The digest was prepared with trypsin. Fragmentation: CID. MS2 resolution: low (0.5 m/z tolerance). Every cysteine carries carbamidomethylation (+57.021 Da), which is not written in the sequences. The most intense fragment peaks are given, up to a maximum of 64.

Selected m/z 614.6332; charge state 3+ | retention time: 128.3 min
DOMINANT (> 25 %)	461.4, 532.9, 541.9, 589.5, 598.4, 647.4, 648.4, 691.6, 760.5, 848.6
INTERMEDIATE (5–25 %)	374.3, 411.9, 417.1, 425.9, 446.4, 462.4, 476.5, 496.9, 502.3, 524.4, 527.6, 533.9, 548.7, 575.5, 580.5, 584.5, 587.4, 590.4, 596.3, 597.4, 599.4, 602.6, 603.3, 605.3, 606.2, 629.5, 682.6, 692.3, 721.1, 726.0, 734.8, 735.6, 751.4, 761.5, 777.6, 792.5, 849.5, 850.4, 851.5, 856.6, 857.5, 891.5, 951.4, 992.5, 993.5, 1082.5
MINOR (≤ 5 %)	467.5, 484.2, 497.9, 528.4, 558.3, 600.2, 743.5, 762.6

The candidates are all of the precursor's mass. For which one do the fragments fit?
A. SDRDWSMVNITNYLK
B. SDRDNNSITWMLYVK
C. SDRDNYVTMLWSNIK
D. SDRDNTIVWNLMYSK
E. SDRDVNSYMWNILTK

C. Matching b and y ions: 5 for A, 3 for B, 19 for C, 2 for D and 1 for E.

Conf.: 0.99
Fragment assignments:
- 374.3: y3
- 425.9: b7^2+
- 446.4: y7^2+
- 461.4: y4
- 462.4: y4 isotope
- 476.5: b8^2+
- 496.9: y8^2+
- 532.9: b9-H2O^2+
- 541.9: b9^2+
- 589.5: b10-H2O^2+
- 598.4: b10^2+
- 629.5: y5-H2O
- 647.4: y5
- 648.4: y5 isotope
- 691.6: b11^2+
- 726.0: b12-H2O^2+
- 734.8: b12^2+
- 743.5: y6-NH3
- 751.4: b6
- 760.5: y6
- 761.5: y6 isotope
- 848.6: b14^2+
- 850.4: b7
- 851.5: b7 isotope
- 891.5: y7
- 951.4: b8
- 992.5: y8
- 993.5: y8 isotope
- 1082.5: b9